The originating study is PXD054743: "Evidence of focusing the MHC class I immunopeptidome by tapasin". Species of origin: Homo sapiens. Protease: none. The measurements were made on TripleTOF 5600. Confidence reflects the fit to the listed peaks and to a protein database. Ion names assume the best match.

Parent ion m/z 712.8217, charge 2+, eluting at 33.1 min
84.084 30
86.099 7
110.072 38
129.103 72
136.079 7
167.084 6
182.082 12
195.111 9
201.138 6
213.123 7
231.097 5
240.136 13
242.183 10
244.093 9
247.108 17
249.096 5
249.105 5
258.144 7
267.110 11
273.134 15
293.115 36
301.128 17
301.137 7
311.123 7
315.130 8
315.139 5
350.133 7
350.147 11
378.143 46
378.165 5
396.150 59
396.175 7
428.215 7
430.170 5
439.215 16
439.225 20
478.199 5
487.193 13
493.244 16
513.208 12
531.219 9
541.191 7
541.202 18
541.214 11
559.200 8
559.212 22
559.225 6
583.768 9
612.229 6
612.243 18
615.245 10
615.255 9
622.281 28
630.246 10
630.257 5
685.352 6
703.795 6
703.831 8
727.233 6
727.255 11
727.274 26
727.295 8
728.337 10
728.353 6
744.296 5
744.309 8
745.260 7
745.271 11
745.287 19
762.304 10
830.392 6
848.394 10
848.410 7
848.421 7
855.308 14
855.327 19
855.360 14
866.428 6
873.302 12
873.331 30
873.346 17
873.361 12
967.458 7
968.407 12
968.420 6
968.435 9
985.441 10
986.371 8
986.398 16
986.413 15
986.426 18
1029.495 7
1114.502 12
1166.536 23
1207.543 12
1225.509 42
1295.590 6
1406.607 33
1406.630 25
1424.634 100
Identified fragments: [(86.099, "imm L/I"), (110.072, "imm H"), (182.082, "y1"), (231.097, "a2"), (293.115, "y2-H2O"), (311.123, "y2"), (315.130, "int. ADQ"), (350.133, "int. YAD"), (378.143, "b3-H2O"), (396.150, "b3"), (428.215, "int. ADQL"), (430.170, "int. EHY"), (439.215, "y3"), (487.193, "int. HYAD"), (531.219, "a4"), (541.202, "b4-H2O"), (559.212, "b4"), (583.768, "y9^2"), (612.243, "b5-H2O"), (622.281, "b10^2"), (630.257, "b5"), (727.274, "b6-H2O"), (745.271, "b6"), (848.410, "y7-H2O"), (855.327, "b7-H2O"), (866.428, "y7"), (873.331, "b7"), (968.407, "b8-H2O"), (986.426, "b8"), (1029.495, "y8"), (1114.502, "b9"), (1166.536, "y9"), (1295.590, "y10"), (1424.634, "precursor")]
Rank 1: EEHYADQLKEY
Reliability: 99%
Modifications: none; Precursor error: +2.3 ppm; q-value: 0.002; Protein's organism: Homo sapiens; Residues the ladder does not order: none